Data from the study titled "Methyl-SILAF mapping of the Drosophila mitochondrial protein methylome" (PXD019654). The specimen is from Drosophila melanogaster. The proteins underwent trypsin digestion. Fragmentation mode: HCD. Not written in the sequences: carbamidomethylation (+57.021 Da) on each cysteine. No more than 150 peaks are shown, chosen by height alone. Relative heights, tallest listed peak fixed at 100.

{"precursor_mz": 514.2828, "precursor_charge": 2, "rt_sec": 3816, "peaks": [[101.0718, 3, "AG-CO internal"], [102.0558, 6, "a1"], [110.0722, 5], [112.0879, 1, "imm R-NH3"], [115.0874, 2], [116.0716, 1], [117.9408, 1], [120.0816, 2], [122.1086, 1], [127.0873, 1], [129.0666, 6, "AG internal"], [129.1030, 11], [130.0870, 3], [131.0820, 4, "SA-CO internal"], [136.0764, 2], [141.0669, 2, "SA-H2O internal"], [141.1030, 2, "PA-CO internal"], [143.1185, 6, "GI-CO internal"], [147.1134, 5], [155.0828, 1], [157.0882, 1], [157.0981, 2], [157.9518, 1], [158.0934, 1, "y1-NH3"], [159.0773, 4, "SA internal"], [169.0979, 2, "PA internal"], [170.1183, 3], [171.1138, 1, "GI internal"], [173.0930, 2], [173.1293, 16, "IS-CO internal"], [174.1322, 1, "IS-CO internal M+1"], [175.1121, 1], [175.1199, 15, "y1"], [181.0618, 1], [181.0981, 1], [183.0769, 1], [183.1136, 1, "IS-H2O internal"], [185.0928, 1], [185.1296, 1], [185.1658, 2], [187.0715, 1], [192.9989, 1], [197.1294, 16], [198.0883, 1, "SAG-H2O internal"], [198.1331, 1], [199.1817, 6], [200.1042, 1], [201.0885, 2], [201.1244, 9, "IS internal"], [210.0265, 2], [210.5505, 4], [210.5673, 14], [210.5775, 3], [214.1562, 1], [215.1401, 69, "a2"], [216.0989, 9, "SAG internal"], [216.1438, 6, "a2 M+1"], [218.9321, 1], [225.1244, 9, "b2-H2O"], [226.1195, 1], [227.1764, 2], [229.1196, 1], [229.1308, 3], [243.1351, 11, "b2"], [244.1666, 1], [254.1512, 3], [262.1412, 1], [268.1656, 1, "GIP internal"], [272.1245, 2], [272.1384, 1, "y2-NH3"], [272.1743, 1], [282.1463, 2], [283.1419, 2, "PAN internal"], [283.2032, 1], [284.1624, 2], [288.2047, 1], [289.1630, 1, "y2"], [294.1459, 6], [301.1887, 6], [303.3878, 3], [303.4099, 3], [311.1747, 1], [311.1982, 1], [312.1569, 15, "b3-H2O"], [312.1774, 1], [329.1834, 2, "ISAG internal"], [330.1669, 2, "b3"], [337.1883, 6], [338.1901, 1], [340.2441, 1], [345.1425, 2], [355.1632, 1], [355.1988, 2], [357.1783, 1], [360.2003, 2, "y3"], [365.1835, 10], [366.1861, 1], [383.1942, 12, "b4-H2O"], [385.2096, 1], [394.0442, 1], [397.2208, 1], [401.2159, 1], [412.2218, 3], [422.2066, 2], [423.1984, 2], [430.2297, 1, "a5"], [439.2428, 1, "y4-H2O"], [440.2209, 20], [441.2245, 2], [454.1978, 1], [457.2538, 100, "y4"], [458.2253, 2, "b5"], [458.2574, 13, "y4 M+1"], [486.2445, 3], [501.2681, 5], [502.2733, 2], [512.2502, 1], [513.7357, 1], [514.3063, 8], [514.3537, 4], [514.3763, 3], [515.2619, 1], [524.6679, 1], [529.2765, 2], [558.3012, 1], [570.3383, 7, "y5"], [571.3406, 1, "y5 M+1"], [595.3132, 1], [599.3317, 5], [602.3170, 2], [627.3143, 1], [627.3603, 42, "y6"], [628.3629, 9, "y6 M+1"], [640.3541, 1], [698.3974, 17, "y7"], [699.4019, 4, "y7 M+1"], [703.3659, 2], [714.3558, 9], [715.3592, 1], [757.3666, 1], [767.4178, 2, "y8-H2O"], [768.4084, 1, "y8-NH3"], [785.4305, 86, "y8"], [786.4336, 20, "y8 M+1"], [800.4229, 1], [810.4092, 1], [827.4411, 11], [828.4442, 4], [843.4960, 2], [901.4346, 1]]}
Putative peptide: EISAGIPANR
Match probability: 99%
Not ruled out: none
PTMs: none | Theoretical neutral mass: 1026.5458 Da | Precursor error: +5.1 ppm | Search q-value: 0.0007 | Order taken from the database: E1-I2